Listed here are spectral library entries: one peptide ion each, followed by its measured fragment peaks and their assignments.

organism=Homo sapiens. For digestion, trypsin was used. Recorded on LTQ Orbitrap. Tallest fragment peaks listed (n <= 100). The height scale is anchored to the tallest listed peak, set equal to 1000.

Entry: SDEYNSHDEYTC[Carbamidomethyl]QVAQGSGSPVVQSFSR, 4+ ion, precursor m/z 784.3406
peak 919.495 1000 <y8>, peak 723.377 859 <y6>, peak 624.308 767 <y5>, peak 496.249 634 <y4>, peak 1240.427 240 <b10>
peak 1077.374 234 <b9>, peak 460.251 231 <y8++>, peak 822.439 223 <y7>, peak 1207.605 219 <y12>, peak 289.094 192 <internal C[Carbamidomethyl]Q>
peak 409.219 176 <y3>, peak 607.282 126 <y5-NH3>, peak 1341.483 124 <b11>, peak 1629.569 124 <b13>, peak 1323.472 123 <b11-H2O>
peak 1063.554 122 <y10>, peak 332.107 120 <b3>, peak 262.150 104 <y2>, peak 1728.619 99 <b14>, peak 1006.530 98 <y9>
peak 1799.685 88 <b15>, peak 1335.654 84 <y13>, peak 390.141 82 <internal TC[Carbamidomethyl]Q>, peak 1729.654 82, peak 228.133 80 <internal QV>
peak 1150.579 77 <y11>, peak 815.293 74 <b13++>, peak 296.195 49 <internal PVV>, peak 1501.510 45 <b12>, peak 606.297 45 <y5-H2O>
peak 1406.710 45 <y14>, peak 948.327 44 <b8>, peak 918.484 37, peak 388.164 35 <internal C[Carbamidomethyl]QV>, peak 299.171 35 <internal QVA>
peak 1222.424 34 <b10-H2O>, peak 1189.589 33 <y12-H2O>, peak 902.476 32 <y8-NH3>, peak 382.135 31 <internal HDE>, peak 725.377 30
peak 320.122 30, peak 806.289 28 <b13-H2O++>, peak 864.837 27, peak 399.158 27, peak 688.335 27
peak 309.118 27, peak 875.319 27, peak 1047.540 26, peak 489.206 26, peak 1212.432 26 <a10>
peak 747.271 26, peak 262.084 23 <internal TC[Carbamidomethyl]>, peak 265.118 23 <internal YT>, peak 245.078 22 <internal DE>, peak 303.652 22 <y5-H2O++>
peak 240.097 22, peak 271.104 21
P(correct): 0.99

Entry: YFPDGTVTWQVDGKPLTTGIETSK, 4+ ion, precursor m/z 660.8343
peak 1046.573 1000 <y10>, peak 283.143 955 <a2>, peak 315.202 846, peak 644.420 492, peak 553.237 471
peak 738.414 459, peak 829.476 417, peak 716.394 364, peak 928.546 319, peak 571.252 271
peak 245.185 268, peak 497.270 261, peak 315.145 243, peak 610.353 238, peak 186.123 238
peak 353.146 235, peak 240.097 208, peak 617.426 205, peak 298.119 195, peak 311.138 190 <b2>
peak 836.436 174 <y8>, peak 1052.550 172, peak 384.187 169, peak 371.155 164, peak 735.394 145 <y7>
peak 924.506 144, peak 634.346 143 <y6>, peak 718.321 141, peak 368.158 130, peak 335.194 127 <y3>
peak 204.114 126, peak 1028.573 126 <y10-H2O>, peak 778.918 120 <y15-NH3++>, peak 629.363 113, peak 464.240 111 <y4>
peak 452.217 111, peak 187.087 108, peak 285.119 107, peak 213.087 107, peak 757.353 106
peak 270.108 106 <internal PDG>, peak 215.139 106, peak 929.562 103, peak 723.400 101 <y14++>, peak 673.869 100 <y13++>
peak 301.151 100 <internal DGK>, peak 482.203 100, peak 1346.728 100 <y13>, peak 201.124 94, peak 319.141 89
peak 470.221 83, peak 297.155 59, peak 200.139 57, peak 234.145 57 <y2>, peak 185.092 57
peak 288.135 56, peak 398.201 56, peak 260.139 55, peak 701.299 54, peak 218.150 52
peak 414.273 51, peak 721.402 51, peak 700.302 47, peak 523.792 45 <y10++>, peak 1231.700 45 <y12>
peak 462.751 44, peak 863.394 44 <b8-H2O>, peak 354.145 43, peak 1152.619 43, peak 314.146 43
peak 523.321 43, peak 242.149 43, peak 778.428 42 <y15-H2O++>, peak 243.111 41, peak 837.453 41
peak 616.349 41 <y12++>, peak 258.109 41, peak 1445.799 40 <y14>, peak 712.394 40, peak 256.131 38
peak 881.409 38 <b8>, peak 500.211 37, peak 323.087 37, peak 576.315 37, peak 396.260 37 <internal GKPL>
peak 479.262 37, peak 618.438 37, peak 762.350 37 <b7-H2O>, peak 787.933 36 <y15++ iso1>, peak 950.519 36
peak 885.411 36, peak 243.133 36, peak 1151.589 35, peak 315.238 34, peak 787.425 34 <y15++>
peak 583.349 34 <internal PLTTGI>, peak 341.099 33, peak 867.408 33, peak 510.267 33, peak 191.128 32
P(correct): 0.99

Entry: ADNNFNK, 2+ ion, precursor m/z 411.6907
peak 141.066 1000, peak 159.077 780 <a2>, peak 129.103 696 <y1-H2O>, peak 187.072 529 <b2>, peak 261.156 435 <y2>
peak 327.077 299, peak 147.113 292 <y1>, peak 408.225 290 <y3>, peak 369.125 282, peak 637.299 277
peak 636.311 267 <y5>, peak 84.082 238 <imm(K-NH3)>, peak 87.056 232 <imm(N)>, peak 522.267 205 <y4>, peak 115.087 179
peak 229.093 168 <internal NN>, peak 120.081 165 <imm(F)>, peak 130.087 161 <y1-NH3>, peak 230.077 160 <internal DN>, peak 751.328 155
peak 244.129 133 <y2-NH3>, peak 88.040 121 <imm(D)>, peak 226.118 117, peak 70.030 115, peak 70.066 96
peak 619.283 56 <y5-NH3>, peak 376.162 55 <internal NNF>, peak 262.119 52 <internal NF>, peak 752.321 44, peak 344.120 42 <internal DNN>
peak 377.148 40, peak 734.314 40 <y6-NH3>, peak 243.145 39 <y2-H2O>, peak 209.092 39, peak 86.097 38
peak 86.060 36, peak 234.123 36 <internal NF-CO>, peak 446.172 35, peak 491.191 32 <internal DNNF>, peak 470.202 31
peak 78.075 29, peak 212.066 28, peak 72.082 26, peak 81.105 26
P(correct): 0.99